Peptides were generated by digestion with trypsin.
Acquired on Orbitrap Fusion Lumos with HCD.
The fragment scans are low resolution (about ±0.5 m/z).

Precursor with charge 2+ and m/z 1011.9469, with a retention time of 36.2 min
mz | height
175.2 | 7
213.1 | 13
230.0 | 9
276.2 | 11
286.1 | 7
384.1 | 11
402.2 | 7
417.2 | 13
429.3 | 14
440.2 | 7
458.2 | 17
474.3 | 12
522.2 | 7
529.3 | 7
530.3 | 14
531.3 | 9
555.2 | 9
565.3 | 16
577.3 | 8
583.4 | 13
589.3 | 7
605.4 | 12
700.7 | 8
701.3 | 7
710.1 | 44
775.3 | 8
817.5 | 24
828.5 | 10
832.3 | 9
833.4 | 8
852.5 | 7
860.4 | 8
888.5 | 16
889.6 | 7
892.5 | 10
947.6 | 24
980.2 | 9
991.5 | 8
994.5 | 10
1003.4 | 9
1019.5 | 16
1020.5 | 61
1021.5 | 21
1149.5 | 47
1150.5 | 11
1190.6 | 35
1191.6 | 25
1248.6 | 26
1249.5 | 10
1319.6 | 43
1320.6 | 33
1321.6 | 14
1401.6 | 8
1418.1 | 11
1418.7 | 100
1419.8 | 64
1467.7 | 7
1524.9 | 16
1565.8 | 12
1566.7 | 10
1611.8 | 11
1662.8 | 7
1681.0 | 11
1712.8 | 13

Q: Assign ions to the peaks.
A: {"y1 +R": 175.2, "y5": 530.3, "y8 +GTE": 817.5, "y9 +A": 888.5, "y10 +M": 1019.5, "y12 +GN": 1190.6, "y13 +M": 1321.6, "y14 +P": 1418.7, "y14 2+": 710.1, "y15 +F": 1565.8, "y16 +P": 1662.8, "y16 2+": 832.3, "y17 2+ +G": 860.4, "b5": 458.2, "b6 +F": 605.4, "b8 +PM": 833.4, "y14-NH3": 1401.6, "b3-H2O": 286.1, "b5-H2O": 440.2, "a3": 276.2, "a6": 577.3, "y9 iso1": 889.6, "y12 iso1": 1191.6, "y14 iso1": 1419.8, "y15 iso1": 1566.7}

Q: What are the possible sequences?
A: GDMGPFPMGNMAGTEGQGLR
Probability correct: 99%

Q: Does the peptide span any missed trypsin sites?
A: Zero.

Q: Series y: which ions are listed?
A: y1, y5, y8, y9, y10, y12, y13, y14, y15, y16 and y17.